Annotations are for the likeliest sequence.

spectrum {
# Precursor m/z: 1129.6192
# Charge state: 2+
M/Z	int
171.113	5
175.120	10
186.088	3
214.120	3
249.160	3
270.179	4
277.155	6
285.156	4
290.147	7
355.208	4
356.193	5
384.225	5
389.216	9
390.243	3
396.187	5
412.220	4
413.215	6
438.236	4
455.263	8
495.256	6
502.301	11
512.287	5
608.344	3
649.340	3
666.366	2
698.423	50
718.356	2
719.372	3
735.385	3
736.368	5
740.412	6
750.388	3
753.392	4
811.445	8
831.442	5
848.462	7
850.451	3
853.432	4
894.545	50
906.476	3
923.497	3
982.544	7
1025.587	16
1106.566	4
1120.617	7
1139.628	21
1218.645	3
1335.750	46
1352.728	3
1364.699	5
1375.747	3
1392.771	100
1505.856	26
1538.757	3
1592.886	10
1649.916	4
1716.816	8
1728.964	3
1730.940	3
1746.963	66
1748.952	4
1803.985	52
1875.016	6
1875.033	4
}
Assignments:
171.11 b2
175.12 y1
186.09 int NA
214.12 int VN
270.18 b3
285.16 int VNA
290.15 y2
384.23 b4
389.22 y3
412.22 int PGSLG
438.24 b5-NH3
455.26 b5
495.26 b6-NH3
502.30 y4
512.29 b6
666.37 b8
698.42 y6
735.39 b9-H2O
736.37 b9-NH3
753.39 b9
848.46 b10-H2O
894.55 y8
906.48 b11-NH3
923.50 b11
1025.59 y9
1120.62 parent-H2O 2+
1139.63 y10
1335.75 y12
1364.70 b15
1375.75 y13-NH3
1392.77 y13
1505.86 y14
1592.89 y15
1649.92 y16
1728.96 y17-H2O
1746.96 y17
1803.99 y18
1875.02 y19
Peptide call: AVVNAGPGSLGPVNMPVPVIVDR, 98%
Molecular formula: C100H168N28O29S
Matched intensity: 84%
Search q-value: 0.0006

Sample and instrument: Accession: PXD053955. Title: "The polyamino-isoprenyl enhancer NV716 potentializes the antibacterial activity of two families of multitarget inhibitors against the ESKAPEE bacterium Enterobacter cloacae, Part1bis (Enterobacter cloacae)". organism=Enterobacter cloacae. Sample conditions: strain: ATCC 23355; material: cell lysate; extract: streptavidin enrichment of click-labelled proteins. Enzyme: trypsin. Instrument for these spectra: Q Exactive Plus. Fragment m/z values are singly charged equivalents where a charge could be assigned, and as recorded otherwise.